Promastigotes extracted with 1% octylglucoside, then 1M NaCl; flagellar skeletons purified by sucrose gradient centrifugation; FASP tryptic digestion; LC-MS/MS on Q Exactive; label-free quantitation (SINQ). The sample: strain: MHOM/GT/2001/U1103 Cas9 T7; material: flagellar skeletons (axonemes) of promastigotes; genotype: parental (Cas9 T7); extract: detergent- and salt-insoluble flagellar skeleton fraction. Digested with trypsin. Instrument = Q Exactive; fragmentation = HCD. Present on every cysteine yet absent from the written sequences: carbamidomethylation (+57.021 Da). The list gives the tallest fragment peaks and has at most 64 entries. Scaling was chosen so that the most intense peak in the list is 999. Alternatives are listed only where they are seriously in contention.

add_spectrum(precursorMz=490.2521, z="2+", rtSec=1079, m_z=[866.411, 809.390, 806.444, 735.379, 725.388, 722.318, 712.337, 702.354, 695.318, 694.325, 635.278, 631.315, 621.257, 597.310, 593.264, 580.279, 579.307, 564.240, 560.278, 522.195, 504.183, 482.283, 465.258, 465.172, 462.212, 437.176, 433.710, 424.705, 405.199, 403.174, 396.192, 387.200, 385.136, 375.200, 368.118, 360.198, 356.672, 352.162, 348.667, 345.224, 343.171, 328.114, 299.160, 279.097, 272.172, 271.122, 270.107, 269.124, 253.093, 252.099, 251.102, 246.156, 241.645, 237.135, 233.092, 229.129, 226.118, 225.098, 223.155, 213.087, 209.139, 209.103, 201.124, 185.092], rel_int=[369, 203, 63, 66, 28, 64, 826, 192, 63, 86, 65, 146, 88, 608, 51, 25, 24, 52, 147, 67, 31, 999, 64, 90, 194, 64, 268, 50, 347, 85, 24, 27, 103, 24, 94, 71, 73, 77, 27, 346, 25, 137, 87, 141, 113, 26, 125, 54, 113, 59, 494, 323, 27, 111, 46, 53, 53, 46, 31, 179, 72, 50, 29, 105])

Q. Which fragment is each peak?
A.
246.156,y2 +AR
345.224,y3 +V
482.283,y4 +H
241.645,y4^2
597.310,y5 +D
299.160,y5^2
712.337,y6 +D
356.672,y6^2
809.390,y7 +P
405.199,y7^2
866.411,y8 +G
433.710,y8^2
635.278,b6
229.129,y2-17
465.258,y4-17
580.279,y5-17
694.325,y6-18
396.192,y7-18^2
424.705,y8-18^2
185.092,int. PD-28
209.139,int. HV-28
213.087,int. PD
225.098,int. DH-28
237.135,int. HV
253.093,int. DH
270.107,int. GPD
328.114,int. PDD
352.162,int. DHV
368.118,int. DDH
385.136,int. GPDD
465.172,int. PDDH
564.240,int. PDDHV

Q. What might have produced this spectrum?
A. LGPDDHVAR
Chance of being right: 0.99